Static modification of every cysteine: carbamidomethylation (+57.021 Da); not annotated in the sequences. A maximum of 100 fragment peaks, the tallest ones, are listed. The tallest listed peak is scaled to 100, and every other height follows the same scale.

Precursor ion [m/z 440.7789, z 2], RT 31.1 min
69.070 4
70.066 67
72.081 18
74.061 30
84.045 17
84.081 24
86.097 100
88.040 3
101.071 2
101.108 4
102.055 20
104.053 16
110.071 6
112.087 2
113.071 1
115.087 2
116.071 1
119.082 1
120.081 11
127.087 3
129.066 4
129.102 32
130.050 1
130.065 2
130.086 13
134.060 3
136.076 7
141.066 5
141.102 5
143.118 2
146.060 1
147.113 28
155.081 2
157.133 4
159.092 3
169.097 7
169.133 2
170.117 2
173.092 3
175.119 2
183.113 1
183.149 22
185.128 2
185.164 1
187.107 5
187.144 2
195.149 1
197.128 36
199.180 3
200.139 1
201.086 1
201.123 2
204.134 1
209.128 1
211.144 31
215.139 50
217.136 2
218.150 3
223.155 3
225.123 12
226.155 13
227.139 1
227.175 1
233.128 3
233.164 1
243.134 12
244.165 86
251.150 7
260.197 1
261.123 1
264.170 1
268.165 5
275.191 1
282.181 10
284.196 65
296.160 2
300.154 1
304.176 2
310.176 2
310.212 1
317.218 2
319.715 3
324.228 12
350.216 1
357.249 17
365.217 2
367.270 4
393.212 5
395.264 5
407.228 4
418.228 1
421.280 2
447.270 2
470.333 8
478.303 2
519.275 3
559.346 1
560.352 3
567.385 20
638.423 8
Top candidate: ELAPLLPK, 0.99
Chemical formula: C42H73N9O11; Monoisotopic mass: 879.5430 Da; Matched intensity: 74%; Bond coverage: 6 of 7; Source protein: Multifunctional fusion protein (trpC, B6EJA4); Protein's organism: Aliivibrio salmonicida; Measured neutral mass: 879.543 Da; Order not fixed by the main ion series: E1-L2
Identified fragments: 70.066: Imm-P; 84.045: Imm-E-H2O; 84.081: Imm-K-NH3; 86.097: Imm-L/I; 101.108: Imm-K; 102.055: a1; 129.102: y1-H2O; 130.086: y1-NH3; 141.102: int(AP-CO); 147.113: y1; 157.133: int(LA-CO); 169.097: int(AP); 183.149: int(PL-CO); 185.128: int(LA); 199.180: int(LL-CO); 211.144: int(PL); 215.139: a2; 225.123: b2-H2O; 226.155: y2-H2O; 227.139: y2-NH3; 227.175: int(LL); 243.134: b2; 244.165: y2; 282.181: int(LAP); 284.196: y5^2+; 296.160: b3-H2O; 319.715: y6^2+; 324.228: int(PLL); 357.249: y3; 393.212: b4-H2O; 395.264: int(LAPL); 421.280: int(PLLP); 470.333: y4; 567.385: y5; 638.423: y6
Likely co-fragmented peptide: HLPVLMITAEAK, 3+, precursor 441.59. Ions: 218.150: y2; 251.150: b2; 418.228: y4; 447.270: b4; 519.275: y5; 560.352: b5

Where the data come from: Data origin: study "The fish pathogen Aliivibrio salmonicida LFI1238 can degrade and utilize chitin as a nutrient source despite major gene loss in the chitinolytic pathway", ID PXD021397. Sample organism: Aliivibrio salmonicida LFI1238. Cultures in minimal medium with 1% beta-chitin harvested at mid-exponential phase; supernatant, pellet and chitin-bound fractions; BugBuster lysis, TCA precipitation, short SDS-gel cleanup, in-gel trypsin digestion, C18 ZipTip; label-free LC-MS/MS on Q Exactive. Recorded for this sample: strain: LFI1238; medium: minimal medium with 1% beta-chitin as sole carbon source; time: mid-exponential phase. Digestion enzyme: trypsin. Fragment spectra were generated by HCD and measured on Q Exactive.